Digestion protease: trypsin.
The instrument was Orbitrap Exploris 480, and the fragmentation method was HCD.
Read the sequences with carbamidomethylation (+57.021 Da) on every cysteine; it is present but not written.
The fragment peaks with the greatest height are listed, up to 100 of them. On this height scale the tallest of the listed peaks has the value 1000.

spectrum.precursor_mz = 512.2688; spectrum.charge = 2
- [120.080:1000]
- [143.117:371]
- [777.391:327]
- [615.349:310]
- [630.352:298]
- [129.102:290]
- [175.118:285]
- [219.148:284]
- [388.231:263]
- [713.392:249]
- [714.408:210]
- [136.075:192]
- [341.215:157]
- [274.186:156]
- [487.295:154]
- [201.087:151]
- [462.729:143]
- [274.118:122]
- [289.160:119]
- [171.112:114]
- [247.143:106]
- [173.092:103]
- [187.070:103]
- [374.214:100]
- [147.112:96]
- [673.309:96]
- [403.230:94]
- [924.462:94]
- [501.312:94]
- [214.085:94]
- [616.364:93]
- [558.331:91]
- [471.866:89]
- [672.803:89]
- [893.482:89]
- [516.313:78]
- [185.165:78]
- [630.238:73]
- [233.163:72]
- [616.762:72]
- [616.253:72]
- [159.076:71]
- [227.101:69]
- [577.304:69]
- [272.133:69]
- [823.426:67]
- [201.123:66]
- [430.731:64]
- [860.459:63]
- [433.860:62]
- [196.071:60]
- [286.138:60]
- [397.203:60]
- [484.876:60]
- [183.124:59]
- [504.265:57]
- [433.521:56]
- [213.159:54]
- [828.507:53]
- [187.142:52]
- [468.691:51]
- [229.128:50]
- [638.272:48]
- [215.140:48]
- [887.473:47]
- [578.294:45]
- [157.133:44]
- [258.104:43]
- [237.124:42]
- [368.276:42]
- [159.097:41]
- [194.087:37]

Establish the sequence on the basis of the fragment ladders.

The precursor, m/z 512.2688 with charge state 2+, has neutral mass 1022.523 Da.

Starting from water plus a proton (19.018), the y series reads from the C-terminus:
y1 175.118: +156.100 = R
y2 274.186: +99.068 = V
y3 403.230: +129.044 = E
y4 516.313: +113.083 = L/I
y5 630.352: +114.039 = N
y6 777.391: +147.039 = M(+15.99)
y7 924.462: +147.071 = F
MH+ - last y ion: 99.07 = V

For the matched peptide, VFM[Oxidation]NIEVR, the calculated mass is 1022.522 Da. These steps cannot tell L from I.

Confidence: very high, 99%
Peak identities: y1 +R (175.118), y2 +V (274.186), y3 +E (403.230), y4 +I (516.313), y5 +N (630.352), y6 +M[Oxidation] (777.391), y7 +F (924.462), y7++ (462.729), b2 +VF (247.143), y6-CH4SO (713.392), y7-CH4SO (860.459), y7-CH4SO++ (430.731), a2 (219.148), imm. F (120.080)